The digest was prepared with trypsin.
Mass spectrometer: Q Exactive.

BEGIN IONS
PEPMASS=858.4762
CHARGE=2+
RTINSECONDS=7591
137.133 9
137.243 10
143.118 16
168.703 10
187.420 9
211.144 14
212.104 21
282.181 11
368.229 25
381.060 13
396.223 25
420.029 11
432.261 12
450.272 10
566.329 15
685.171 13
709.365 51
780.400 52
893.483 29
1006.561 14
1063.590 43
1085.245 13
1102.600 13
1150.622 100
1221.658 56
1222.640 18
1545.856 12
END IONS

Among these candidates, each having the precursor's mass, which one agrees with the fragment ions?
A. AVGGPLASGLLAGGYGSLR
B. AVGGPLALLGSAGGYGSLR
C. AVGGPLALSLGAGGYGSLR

A fits best.

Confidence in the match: confident
Fragment matches:
y(12)	1150.622
y(13)	1221.658
y(8)	780.400
y(7)	709.365
y(11)	1063.590
y(9)	893.483
internal GGP	212.104
a(2)	143.118
b(7)	566.329
internal PL	211.144
y(10)	1006.561
y(4)	432.261
internal PLA	282.181